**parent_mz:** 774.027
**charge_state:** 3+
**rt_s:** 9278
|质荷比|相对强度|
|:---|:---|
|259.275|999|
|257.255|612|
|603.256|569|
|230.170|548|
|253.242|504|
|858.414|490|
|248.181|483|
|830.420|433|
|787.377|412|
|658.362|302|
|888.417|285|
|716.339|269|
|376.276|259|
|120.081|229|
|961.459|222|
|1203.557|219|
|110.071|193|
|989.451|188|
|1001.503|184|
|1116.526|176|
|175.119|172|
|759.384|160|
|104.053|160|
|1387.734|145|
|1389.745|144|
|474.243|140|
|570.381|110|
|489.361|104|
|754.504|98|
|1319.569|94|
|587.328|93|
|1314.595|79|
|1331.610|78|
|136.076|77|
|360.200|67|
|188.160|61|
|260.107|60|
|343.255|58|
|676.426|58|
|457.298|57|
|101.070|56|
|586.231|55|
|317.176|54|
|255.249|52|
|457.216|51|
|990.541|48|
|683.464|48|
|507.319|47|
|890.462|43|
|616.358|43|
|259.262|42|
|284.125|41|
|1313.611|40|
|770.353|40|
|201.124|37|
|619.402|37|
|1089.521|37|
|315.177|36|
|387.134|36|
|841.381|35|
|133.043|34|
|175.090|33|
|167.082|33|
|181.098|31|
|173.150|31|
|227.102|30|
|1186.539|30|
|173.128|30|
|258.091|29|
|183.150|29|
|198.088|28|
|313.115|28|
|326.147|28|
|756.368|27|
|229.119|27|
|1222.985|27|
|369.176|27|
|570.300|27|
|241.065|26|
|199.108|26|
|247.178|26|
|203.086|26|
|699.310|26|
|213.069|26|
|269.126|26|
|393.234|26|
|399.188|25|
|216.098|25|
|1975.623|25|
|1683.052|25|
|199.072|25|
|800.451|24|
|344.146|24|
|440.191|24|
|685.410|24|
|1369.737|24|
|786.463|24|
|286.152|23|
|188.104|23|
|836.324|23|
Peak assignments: {"175.119": "y1 +R", "360.200": "y3 +GQ", "474.243": "y4 +N", "587.328": "y5 +L", "658.362": "y6 +A", "888.417": "y8 +DD", "1001.503": "y9 +L", "1116.526": "y10 +D", "1203.557": "y11 +S", "1331.610": "y12 +Q", "603.256": "b5", "716.339": "b6 +I", "787.377": "b7 +A", "858.414": "b8 +A", "989.451": "b9 +M", "1319.569": "b12 +QSD", "286.152": "y2-17", "457.216": "y4-17", "570.300": "y5-17", "756.368": "y7-17", "1313.611": "y12-18", "1314.595": "y12-17", "586.231": "b5-17", "699.310": "b6-17", "770.353": "b7-17", "841.381": "b8-17", "1186.539": "b11-18", "759.384": "a7", "830.420": "a8", "961.459": "a9", "344.146": "DLD internal", "101.070": "Imm-Q", "104.053": "Imm-M"}
Likeliest peptide: RMEADIAAMQSDLDDALNGQR
Match confidence: secure
Formula: C92H154N30O36S2; Intensity explained: 45%; Cleavages seen: 14 of 20

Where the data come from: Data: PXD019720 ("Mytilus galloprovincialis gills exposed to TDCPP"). Material from Mytilus galloprovincialis was analysed. Sample conditions: run type: fraction series; material: gills; mixed conditions: control, solvent control (acetone) and TDCPP 10 µg/L at 7 and 28 days; extract: high pH reversed-phase peptide fraction; fraction: fraction 8. Peptides were produced with trypsin as the protease. These spectra were measured on LTQ Orbitrap Elite.